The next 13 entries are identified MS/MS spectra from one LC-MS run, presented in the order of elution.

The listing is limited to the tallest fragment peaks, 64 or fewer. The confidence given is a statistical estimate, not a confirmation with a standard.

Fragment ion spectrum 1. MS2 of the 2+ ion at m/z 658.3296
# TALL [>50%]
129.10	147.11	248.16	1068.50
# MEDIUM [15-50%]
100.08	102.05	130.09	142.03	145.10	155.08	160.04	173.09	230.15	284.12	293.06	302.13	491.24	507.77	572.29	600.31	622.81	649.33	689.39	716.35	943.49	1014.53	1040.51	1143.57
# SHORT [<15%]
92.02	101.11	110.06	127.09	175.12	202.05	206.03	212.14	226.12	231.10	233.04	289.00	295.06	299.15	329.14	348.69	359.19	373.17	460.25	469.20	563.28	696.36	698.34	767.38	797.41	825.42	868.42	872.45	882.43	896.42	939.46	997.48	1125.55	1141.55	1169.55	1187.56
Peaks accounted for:
m/z 147.11: y1 +K
m/z 248.16: y2 +T
m/z 491.24: y5 +GGE
m/z 716.35: y7 +PQ
m/z 872.45: y8 +R
m/z 943.49: y9 +A
m/z 1014.53: y10 +A
m/z 507.77: y10^2+
m/z 1143.57: y11 +E
m/z 572.29: y11^2+
m/z 622.81: y12^2+ +T
m/z 173.09: b2 +AT
m/z 302.13: b3 +E
m/z 373.17: b4 +A
m/z 600.31: b6 +AR
m/z 825.42: b8 +PQ
m/z 882.43: b9 +G
m/z 939.46: b10 +G
m/z 1068.50: b11 +E
m/z 1169.55: b12 +T
m/z 129.10: y1-H2O
m/z 130.09: y1-NH3
m/z 230.15: y2-H2O
m/z 359.19: y3-H2O
m/z 698.34: y7-H2O
m/z 563.28: y11-H2O^2+
m/z 155.08: b2-H2O
m/z 284.12: b3-H2O
m/z 145.10: a2
m/z 1040.51: a11
m/z 1141.55: a12
m/z 649.33: p-H2O^2+
m/z 226.12: internal PQ
m/z 231.10: internal TE
m/z 469.20: internal PQGGE
m/z 101.11: immonium K
m/z 102.05: immonium E
Top candidate: ATEAARPQGGETK [99%]
Mods: none; From protein: Uncharacterized protein (NITMOv2_1149, A0A0K2G9G4); Position in protein: 103-115; Measured neutral mass: 1314.645 Da

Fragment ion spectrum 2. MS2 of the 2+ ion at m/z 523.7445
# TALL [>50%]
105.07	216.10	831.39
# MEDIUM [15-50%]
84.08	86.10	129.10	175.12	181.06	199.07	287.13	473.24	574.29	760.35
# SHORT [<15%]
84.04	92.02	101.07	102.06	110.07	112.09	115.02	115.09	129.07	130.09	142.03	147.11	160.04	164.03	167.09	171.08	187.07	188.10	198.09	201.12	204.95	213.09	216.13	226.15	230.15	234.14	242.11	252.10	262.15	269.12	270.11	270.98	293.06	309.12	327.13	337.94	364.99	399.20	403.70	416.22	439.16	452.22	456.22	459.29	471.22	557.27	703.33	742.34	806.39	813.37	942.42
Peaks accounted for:
m/z 175.12: y1 +R
m/z 262.15: y2 +S
m/z 416.22: y4 +PG
m/z 473.24: y5 +G
m/z 574.29: y6 +T
m/z 703.33: y7 +E
m/z 760.35: y8 +G
m/z 831.39: y9 +A
m/z 216.10: b2 +SQ
m/z 287.13: b3 +A
m/z 399.20: y4-NH3
m/z 456.22: y5-NH3
m/z 557.27: y6-NH3
m/z 742.34: y8-H2O
m/z 813.37: y9-H2O
m/z 942.42: y10-NH3
m/z 471.22: y10-H2O^2+
m/z 198.09: b2-H2O
m/z 199.07: b2-NH3
m/z 269.12: b3-H2O
m/z 270.11: b3-NH3
m/z 327.13: b4-NH3
m/z 188.10: a2
m/z 129.07: internal AG
m/z 187.07: internal GE
m/z 242.11: internal PGS
m/z 84.04: immonium E-H2O
m/z 101.07: immonium Q
m/z 102.06: immonium E
m/z 112.09: immonium R-NH3
Top candidate: SQAGETGPGSR [99%]
Mods: none; From protein: Uncharacterized protein (NITMOv2_3622, A0A0K2GGQ1); Position in protein: 71-81; Measured neutral mass: 1045.474 Da

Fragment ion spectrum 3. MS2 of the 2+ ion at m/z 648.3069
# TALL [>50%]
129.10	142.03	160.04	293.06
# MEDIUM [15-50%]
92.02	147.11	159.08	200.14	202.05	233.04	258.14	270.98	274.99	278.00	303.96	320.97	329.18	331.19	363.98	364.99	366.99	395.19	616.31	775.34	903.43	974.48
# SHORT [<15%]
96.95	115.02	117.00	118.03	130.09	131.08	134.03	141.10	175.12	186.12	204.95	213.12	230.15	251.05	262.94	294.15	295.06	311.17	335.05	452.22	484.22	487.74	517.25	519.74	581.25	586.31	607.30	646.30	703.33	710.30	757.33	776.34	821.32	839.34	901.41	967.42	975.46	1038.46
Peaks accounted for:
m/z 147.11: y1 +K
m/z 294.15: y2 +M[Oxidation]
m/z 395.19: y3 +T
m/z 581.25: y5 +AD
m/z 710.30: y6 +E
m/z 839.34: y7 +E
m/z 484.22: y8^2+ +K
m/z 1038.46: y9 +A
m/z 519.74: y9^2+
m/z 159.08: b2 +TG
m/z 258.14: b3 +V
m/z 329.18: b4 +A
m/z 586.31: b6 +KE
m/z 901.41: b9 +EAD
m/z 129.10: y1-H2O
m/z 130.09: y1-NH3
m/z 331.19: y3-CH4SO
m/z 517.25: y5-CH4SO
m/z 646.30: y6-CH4SO
m/z 775.34: y7-CH4SO
m/z 821.32: y7-H2O
m/z 903.43: y8-CH4SO
m/z 452.22: y8-CH4SO^2+
m/z 974.48: y9-CH4SO
m/z 487.74: y9-CH4SO^2+
m/z 311.17: b4-H2O
m/z 131.08: a2
m/z 230.15: a3
m/z 616.31: p-CH4SO^2+
Top candidate: TGVAKEEADTM[Oxidation]K [99%]
Mods: oxidation on M11; From protein: Multifunctional fusion protein (rplJL, A0A0K2G9H7); Position in protein: 288-299; Measured neutral mass: 1294.599 Da

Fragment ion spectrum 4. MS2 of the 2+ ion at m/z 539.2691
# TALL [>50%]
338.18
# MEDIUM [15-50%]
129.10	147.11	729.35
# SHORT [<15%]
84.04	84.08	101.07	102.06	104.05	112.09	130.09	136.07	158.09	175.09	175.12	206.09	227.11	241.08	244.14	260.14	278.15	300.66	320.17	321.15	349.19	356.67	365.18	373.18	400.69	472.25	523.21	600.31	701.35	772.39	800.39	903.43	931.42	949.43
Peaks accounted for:
m/z 147.11: y1 +K
m/z 278.15: y2 +M
m/z 349.19: y3 +A
m/z 244.14: b2 +SR
m/z 373.18: b3 +E
m/z 472.25: b4 +V
m/z 600.31: b5 +Q
m/z 300.66: b5^2+
m/z 729.35: b6 +E
m/z 365.18: b6^2+
m/z 800.39: b7 +A
m/z 400.69: b7^2+
m/z 931.42: b8 +M
m/z 129.10: y1-H2O
m/z 130.09: y1-NH3
m/z 260.14: y2-H2O
m/z 227.11: b2-NH3
m/z 356.67: b6-NH3^2+
m/z 701.35: a6
m/z 772.39: a7
m/z 903.43: a8
m/z 84.04: immonium E-H2O
m/z 84.08: immonium K-NH3
m/z 101.07: immonium Q
m/z 102.06: immonium E
m/z 104.05: immonium M
m/z 112.09: immonium R-NH3
Top candidate: SREVQEAMK [99%]
Mods: none; From protein: Chaperone protein DnaK (dnaK, A0A0K2GDF1); Position in protein: 79-87; Measured neutral mass: 1076.524 Da

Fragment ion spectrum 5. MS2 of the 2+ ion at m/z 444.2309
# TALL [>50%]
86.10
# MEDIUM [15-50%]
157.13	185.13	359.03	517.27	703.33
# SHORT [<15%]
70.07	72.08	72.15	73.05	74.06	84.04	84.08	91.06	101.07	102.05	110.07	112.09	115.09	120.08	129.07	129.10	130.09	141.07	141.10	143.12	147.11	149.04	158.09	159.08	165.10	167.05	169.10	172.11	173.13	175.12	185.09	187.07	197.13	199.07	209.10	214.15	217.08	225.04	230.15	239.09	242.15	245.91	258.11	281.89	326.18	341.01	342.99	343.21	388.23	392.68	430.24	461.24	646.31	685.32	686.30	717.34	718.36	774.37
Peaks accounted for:
m/z 175.12: y1 +R
m/z 343.21: y3 +PA
m/z 430.24: y4 +S
m/z 517.27: y5 +S
m/z 646.31: y6 +E
m/z 703.33: y7 +G
m/z 774.37: y8 +A
m/z 185.13: b2 +LA
m/z 242.15: b3 +G
m/z 158.09: y1-NH3
m/z 326.18: y3-NH3
m/z 685.32: y7-H2O
m/z 686.30: y7-NH3
m/z 157.13: a2
m/z 214.15: a3
m/z 101.07: internal AG-CO
m/z 129.07: internal AG
m/z 141.10: internal PA-CO
m/z 159.08: internal GE-CO
m/z 169.10: internal PA
m/z 185.09: internal SP
m/z 187.07: internal GE
m/z 199.07: internal ES-H2O
m/z 217.08: internal ES
m/z 258.11: internal AGE
m/z 70.07: immonium P
m/z 84.04: immonium E-H2O
m/z 86.10: immonium L/I
m/z 102.05: immonium E
m/z 112.09: immonium R-NH3
Top candidate: LAGESSPAR [99%]
Mods: none; From protein: Putative Cell division protein DivIVA (NITMOv2_0633, A0A0K2G888); Position in protein: 166-174; Measured neutral mass: 886.447 Da

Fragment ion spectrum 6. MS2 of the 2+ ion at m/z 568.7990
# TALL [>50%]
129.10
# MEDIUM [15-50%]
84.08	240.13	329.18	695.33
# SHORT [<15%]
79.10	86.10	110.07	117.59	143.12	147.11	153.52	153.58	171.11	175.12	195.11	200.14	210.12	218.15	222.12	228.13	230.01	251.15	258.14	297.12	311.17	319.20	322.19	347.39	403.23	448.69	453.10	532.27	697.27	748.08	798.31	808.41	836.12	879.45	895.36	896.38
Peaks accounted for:
m/z 147.11: y1 +K
m/z 218.15: y2 +A
m/z 403.23: y4 +GQ
m/z 532.27: y5 +E
m/z 695.33: y6 +Y
m/z 808.41: y7 +I
m/z 879.45: y8 +A
m/z 258.14: b2 +EK
m/z 329.18: b3 +A
m/z 129.10: y1-H2O
m/z 200.14: y2-H2O
m/z 240.13: b2-H2O
m/z 311.17: b3-H2O
m/z 84.08: immonium K-NH3
m/z 86.10: immonium L/I
Top candidate: EKAIYEGQAK [99%]
Mods: none; From protein: Elongation factor Ts (tsf, A0A0K2GC36); Position in protein: 122-131; Measured neutral mass: 1135.583 Da

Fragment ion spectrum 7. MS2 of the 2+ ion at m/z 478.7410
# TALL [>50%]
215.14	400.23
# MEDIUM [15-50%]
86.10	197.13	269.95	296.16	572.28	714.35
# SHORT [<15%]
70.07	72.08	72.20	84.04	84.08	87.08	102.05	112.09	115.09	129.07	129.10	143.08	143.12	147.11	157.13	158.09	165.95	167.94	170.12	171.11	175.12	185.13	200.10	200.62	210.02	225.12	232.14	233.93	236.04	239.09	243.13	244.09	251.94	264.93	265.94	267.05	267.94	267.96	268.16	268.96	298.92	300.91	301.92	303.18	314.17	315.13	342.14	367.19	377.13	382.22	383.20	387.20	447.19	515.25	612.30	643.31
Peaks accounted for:
m/z 175.12: y1 +R
m/z 232.14: y2 +G
m/z 303.18: y3 +A
m/z 400.23: y4 +P
m/z 515.25: y5 +D
m/z 572.28: y6 +G
m/z 643.31: y7 +A
m/z 714.35: y8 +A
m/z 243.13: b2 +EI
m/z 314.17: b3 +A
m/z 158.09: y1-NH3
m/z 382.22: y4-H2O
m/z 383.20: y4-NH3
m/z 225.12: b2-H2O
m/z 296.16: b3-H2O
m/z 367.19: b4-H2O
m/z 102.05: a1
m/z 215.14: a2
m/z 115.09: internal AA-CO
m/z 129.07: internal AG
m/z 143.08: internal AA
m/z 157.13: internal IA-CO
m/z 185.13: internal IA
m/z 200.10: internal AAG
m/z 244.09: internal AGD
m/z 315.13: internal AAGD
m/z 70.07: immonium P
m/z 84.04: immonium E-H2O
m/z 86.10: immonium L/I
m/z 112.09: immonium R-NH3
Top candidate: EIAAGDPAGR [99%]
Mods: none; From protein: O-methyltransferase, family 2:Generic methyltransferase (NITMOv2_1322, A0A0K2G9Y2); Position in protein: 200-209; Measured neutral mass: 955.467 Da

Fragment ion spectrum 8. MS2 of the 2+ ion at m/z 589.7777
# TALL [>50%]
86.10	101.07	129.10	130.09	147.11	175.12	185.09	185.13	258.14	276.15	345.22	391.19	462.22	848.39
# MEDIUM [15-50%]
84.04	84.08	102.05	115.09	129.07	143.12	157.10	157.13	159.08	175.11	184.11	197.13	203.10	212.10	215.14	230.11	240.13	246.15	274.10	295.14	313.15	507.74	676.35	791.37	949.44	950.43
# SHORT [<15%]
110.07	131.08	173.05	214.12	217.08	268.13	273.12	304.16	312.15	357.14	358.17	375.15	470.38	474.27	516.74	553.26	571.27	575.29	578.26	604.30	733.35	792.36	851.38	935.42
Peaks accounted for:
m/z 147.11: y1 +K
m/z 276.15: y2 +E
m/z 391.19: y3 +D
m/z 462.22: y4 +A
m/z 676.35: y6 +TL
m/z 848.39: y8 +GD
m/z 949.44: y9 +T
m/z 129.07: b2 +GA
m/z 230.11: b3 +T
m/z 129.10: y1-H2O
m/z 130.09: y1-NH3
m/z 258.14: y2-H2O
m/z 516.74: y10-H2O^2+
m/z 212.10: b3-H2O
m/z 313.15: b4-H2O
m/z 101.07: a2
m/z 131.08: internal TG-CO
m/z 157.13: internal LA-CO
m/z 159.08: internal TG
m/z 173.05: internal GD
m/z 175.11: internal TT-CO
m/z 185.09: internal TT-H2O
m/z 185.13: internal LA
m/z 197.13: internal TL-H2O
m/z 203.10: internal TT
m/z 215.14: internal TL
m/z 217.08: internal DT
m/z 274.10: internal TGD
m/z 375.15: internal TTGD
m/z 84.04: immonium E-H2O
m/z 84.08: immonium K-NH3
m/z 86.10: immonium L/I
m/z 102.05: immonium E
Top candidate: GATTGDTLADEK [99%]
Mods: none; From protein: Elongation factor G (fusA, A0A0K2G9I2); Position in protein: 382-393; Measured neutral mass: 1177.541 Da

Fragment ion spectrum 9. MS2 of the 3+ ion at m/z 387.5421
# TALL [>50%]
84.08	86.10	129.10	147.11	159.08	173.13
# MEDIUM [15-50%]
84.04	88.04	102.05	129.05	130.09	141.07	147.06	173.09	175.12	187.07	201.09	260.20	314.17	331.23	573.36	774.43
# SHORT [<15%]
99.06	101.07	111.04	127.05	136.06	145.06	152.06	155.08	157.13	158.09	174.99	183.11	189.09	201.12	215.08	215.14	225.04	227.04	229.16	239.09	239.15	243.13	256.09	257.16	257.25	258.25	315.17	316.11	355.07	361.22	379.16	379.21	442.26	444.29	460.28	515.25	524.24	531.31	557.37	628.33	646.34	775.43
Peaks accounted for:
m/z 147.11: y1 +K
m/z 260.20: y2 +I
m/z 331.23: y3 +A
m/z 460.28: y4 +E
m/z 531.31: y5 +A
m/z 646.34: y6 +D
m/z 774.43: y7 +K
m/z 187.07: b2 +DA
m/z 129.10: y1-H2O
m/z 130.09: y1-NH3
m/z 442.26: y4-H2O
m/z 628.33: y6-H2O
m/z 379.21: y7-NH3^2+
m/z 88.04: a1
m/z 159.08: a2
m/z 314.17: internal EAI
m/z 315.17: internal KDA
m/z 316.11: internal DAE
m/z 84.04: immonium E-H2O
m/z 84.08: immonium K-NH3
m/z 86.10: immonium L/I
m/z 102.05: immonium E
Top candidate: DATVKDAEAIK [99%]
Mods: none; From protein: Sulfurtransferase (NITMOv2_3597, A0A0K2GGM9); Position in protein: 205-215; Measured neutral mass: 1159.604 Da

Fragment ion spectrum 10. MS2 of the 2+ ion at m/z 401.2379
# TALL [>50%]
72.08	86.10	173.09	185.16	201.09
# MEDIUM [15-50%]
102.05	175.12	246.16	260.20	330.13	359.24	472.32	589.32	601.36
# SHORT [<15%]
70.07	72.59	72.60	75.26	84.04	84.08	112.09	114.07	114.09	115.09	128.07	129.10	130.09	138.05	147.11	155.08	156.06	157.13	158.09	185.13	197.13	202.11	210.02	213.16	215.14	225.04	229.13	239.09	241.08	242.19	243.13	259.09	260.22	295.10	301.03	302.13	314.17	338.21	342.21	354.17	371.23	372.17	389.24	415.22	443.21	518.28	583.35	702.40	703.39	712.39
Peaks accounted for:
m/z 147.11: y1 +K
m/z 260.20: y2 +I
m/z 389.24: y3 +E
m/z 518.28: y4 +E
m/z 589.32: y5 +A
m/z 702.40: y6 +L
m/z 213.16: b2 +VL
m/z 129.10: y1-H2O
m/z 130.09: y1-NH3
m/z 242.19: y2-H2O
m/z 371.23: y3-H2O
m/z 185.16: a2
m/z 157.13: internal LA-CO
m/z 173.09: internal AE-CO
m/z 185.13: internal LA
m/z 201.09: internal AE
m/z 215.14: internal EI-CO
m/z 241.08: internal EE-H2O
m/z 243.13: internal EI
m/z 259.09: internal EE
m/z 314.17: internal LAE
m/z 330.13: internal AEE
m/z 354.17: internal EEI-H2O
m/z 372.17: internal EEI
m/z 443.21: internal LAEE
m/z 72.08: immonium V
m/z 84.04: immonium E-H2O
m/z 84.08: immonium K-NH3
m/z 86.10: immonium L/I
m/z 102.05: immonium E
Top candidate: VLAEEIK [99%]
Mods: none; From protein: Cytochrome c-552/4 domain-containing protein (NITMOv2_3615, A0A0K2GHB7); Position in protein: 340-346; Measured neutral mass: 800.461 Da

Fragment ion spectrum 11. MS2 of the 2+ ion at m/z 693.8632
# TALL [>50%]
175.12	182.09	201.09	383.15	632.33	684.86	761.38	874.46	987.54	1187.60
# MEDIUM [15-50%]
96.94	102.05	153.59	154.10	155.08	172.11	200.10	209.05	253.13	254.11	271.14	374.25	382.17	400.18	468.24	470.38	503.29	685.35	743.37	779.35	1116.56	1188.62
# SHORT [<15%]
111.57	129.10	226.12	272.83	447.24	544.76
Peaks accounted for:
m/z 175.12: y1 +R
m/z 374.25: y3 +AK
m/z 503.29: y4 +E
m/z 632.33: y5 +E
m/z 761.38: y6 +E
m/z 874.46: y7 +L
m/z 987.54: y8 +I
m/z 1187.60: y10 +AE
m/z 200.10: b2 +QA
m/z 271.14: b3 +A
m/z 400.18: b4 +E
m/z 743.37: y6-H2O
m/z 182.09: b2-H2O
m/z 253.13: b3-H2O
m/z 254.11: b3-NH3
m/z 382.17: b4-H2O
m/z 383.15: b4-NH3
m/z 172.11: a2
m/z 684.86: p-H2O^2+
m/z 685.35: p-NH3^2+
m/z 201.09: internal AE
m/z 102.05: immonium E
Top candidate: QAAEILEEEAKR [99%]
Mods: none; From protein: Small ribosomal subunit protein uS2 (rpsB, A0A0K2GB56); Position in protein: 75-86; Measured neutral mass: 1385.712 Da

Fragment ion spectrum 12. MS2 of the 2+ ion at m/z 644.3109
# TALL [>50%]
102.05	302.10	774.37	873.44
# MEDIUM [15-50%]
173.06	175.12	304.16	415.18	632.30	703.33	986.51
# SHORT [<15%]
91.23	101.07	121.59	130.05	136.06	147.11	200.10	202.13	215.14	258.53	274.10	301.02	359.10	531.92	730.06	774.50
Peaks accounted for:
m/z 175.12: y1 +R
m/z 304.16: y2 +E
m/z 632.30: y5 +AQE
m/z 703.33: y6 +A
m/z 774.37: y7 +A
m/z 873.44: y8 +V
m/z 986.51: y9 +I
m/z 173.06: b2 +DG
m/z 302.10: b3 +E
m/z 415.18: b4 +I
m/z 274.10: a3
m/z 200.10: internal AQ
m/z 101.07: immonium Q
m/z 102.05: immonium E
Top candidate: DGEIVAAAQEER [99%]
Mods: none; From protein: Carbamoyltransferase (NITMOv2_0344, A0A0K2G849); Position in protein: 21-32; Measured neutral mass: 1286.607 Da

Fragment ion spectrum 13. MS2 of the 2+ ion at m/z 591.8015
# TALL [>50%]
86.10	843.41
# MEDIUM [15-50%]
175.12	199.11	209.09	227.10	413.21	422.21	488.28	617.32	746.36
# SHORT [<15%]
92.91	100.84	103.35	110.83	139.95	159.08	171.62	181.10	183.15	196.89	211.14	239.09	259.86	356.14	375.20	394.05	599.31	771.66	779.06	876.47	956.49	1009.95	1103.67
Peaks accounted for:
m/z 175.12: y1 +R
m/z 375.20: y3 +AE
m/z 488.28: y4 +I
m/z 617.32: y5 +E
m/z 746.36: y6 +E
m/z 843.41: y7 +P
m/z 422.21: y7^2+
m/z 956.49: y8 +L
m/z 227.10: b2 +EP
m/z 599.31: y5-H2O
m/z 413.21: y7-H2O^2+
m/z 209.09: b2-H2O
m/z 199.11: a2
m/z 183.15: internal PL-CO
m/z 211.14: internal PL
m/z 356.14: internal PEE
m/z 86.10: immonium L/I
Top candidate: EPLPEEIAER [99%]
Mods: none; From protein: RNA polymerase sigma factor SigA (rpoD, A0A0K2G9K6); Position in protein: 468-477; Measured neutral mass: 1181.588 Da

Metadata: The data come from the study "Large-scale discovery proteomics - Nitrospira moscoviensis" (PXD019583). This one is from Nitrospira moscoviensis. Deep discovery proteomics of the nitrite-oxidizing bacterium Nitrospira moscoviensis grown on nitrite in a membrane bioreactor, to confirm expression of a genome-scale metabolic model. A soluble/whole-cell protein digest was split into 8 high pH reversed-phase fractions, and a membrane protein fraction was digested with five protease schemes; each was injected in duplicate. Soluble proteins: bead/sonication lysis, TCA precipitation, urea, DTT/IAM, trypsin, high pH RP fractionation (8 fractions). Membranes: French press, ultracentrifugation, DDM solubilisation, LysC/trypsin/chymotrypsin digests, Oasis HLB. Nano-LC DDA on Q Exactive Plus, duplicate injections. Recorded for this sample: run type: fraction series; strain: M-1; genome: NZ_CP011801.1; material: cells; medium: NOB mineral salts medium with nitrite; setting: membrane bioreactor, steady state; extract: soluble protein fraction, high pH reversed-phase fractionated; fraction: high pH fraction 1. The sample was digested using trypsin.